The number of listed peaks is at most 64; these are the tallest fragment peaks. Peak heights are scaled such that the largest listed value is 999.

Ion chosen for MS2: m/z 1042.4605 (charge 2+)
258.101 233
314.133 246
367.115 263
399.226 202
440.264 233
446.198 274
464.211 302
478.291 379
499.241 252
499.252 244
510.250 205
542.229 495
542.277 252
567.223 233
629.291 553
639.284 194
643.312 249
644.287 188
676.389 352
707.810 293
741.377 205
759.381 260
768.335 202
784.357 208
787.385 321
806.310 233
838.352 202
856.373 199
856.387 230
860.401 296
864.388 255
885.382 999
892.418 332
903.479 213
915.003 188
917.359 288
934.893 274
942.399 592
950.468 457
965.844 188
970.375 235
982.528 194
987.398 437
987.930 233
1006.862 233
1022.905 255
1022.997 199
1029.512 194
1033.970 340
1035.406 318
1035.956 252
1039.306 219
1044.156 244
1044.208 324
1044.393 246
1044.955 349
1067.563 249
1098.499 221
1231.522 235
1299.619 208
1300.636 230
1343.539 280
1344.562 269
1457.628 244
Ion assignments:
  510.250 y4
  639.284 y5
  768.335 y6
  1343.539 y11
  885.382 y15++
  942.399 y16++
  499.252 b5
  741.377 b7
  856.387 b8
  838.352 y7-NH3
  784.357 y13-H2O++
  1033.970 parent-NH3++
Rank 1: LSNPSELDELMSEEAYEK - 60%

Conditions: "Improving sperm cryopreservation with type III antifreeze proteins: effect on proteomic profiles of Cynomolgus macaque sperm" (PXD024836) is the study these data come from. The protease used was trypsin. Instrument used: timsTOF Pro.